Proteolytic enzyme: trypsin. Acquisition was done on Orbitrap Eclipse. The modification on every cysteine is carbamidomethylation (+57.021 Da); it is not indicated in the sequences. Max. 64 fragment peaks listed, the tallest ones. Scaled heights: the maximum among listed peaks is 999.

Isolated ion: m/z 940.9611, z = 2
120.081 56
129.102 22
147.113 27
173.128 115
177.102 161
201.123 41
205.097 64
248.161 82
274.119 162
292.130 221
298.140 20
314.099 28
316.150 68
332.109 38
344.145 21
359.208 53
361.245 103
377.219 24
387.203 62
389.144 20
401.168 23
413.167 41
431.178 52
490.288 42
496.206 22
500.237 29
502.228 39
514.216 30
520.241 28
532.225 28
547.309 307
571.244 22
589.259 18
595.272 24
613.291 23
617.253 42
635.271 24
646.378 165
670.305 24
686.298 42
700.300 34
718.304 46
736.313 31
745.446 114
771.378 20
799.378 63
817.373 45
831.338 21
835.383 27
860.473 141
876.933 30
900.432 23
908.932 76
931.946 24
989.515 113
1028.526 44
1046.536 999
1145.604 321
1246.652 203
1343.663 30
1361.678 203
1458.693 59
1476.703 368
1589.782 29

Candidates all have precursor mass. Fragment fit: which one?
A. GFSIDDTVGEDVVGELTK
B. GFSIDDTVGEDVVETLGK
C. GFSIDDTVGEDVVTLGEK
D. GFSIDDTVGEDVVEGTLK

Option A, GFSIDDTVGEDVVGELTK. b and y ion matches: 21 for A, 18 for B, 18 for C and 19 for D.

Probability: 0.99
Fragment matches: y1 = 147.113 | y2 = 248.161 | y3 = 361.245 | y4 = 490.288 | y5 = 547.309 | y6 = 646.378 | y7 = 745.446 | y8 = 860.473 | y9 = 989.515 | y10 = 1046.536 | y11 = 1145.604 | y12 = 1246.652 | y13 = 1361.678 | y14 = 1476.703 | y15 = 1589.782 | b2 = 205.097 | b3 = 292.130 | b5 = 520.241 | b6 = 635.271 | b7 = 736.313 | b8 = 835.383 | y1-18 = 129.102 | y10-18 = 1028.526 | y13-18 = 1343.663 | y14-18 = 1458.693 | b3-18 = 274.119 | b4-18 = 387.203 | b5-18 = 502.228 | b6-18 = 617.253 | b7-18 = 718.304 | b8-18 = 817.373 | a2 = 177.102 | internal SI-28 = 173.128 | internal SI = 201.123 | internal SID-18 = 298.140 | internal DDT-18 = 314.099 | internal SID = 316.150 | internal DDT = 332.109 | internal IDD = 344.145 | internal VGED = 401.168 | internal SIDD = 431.178 | immonium F = 120.081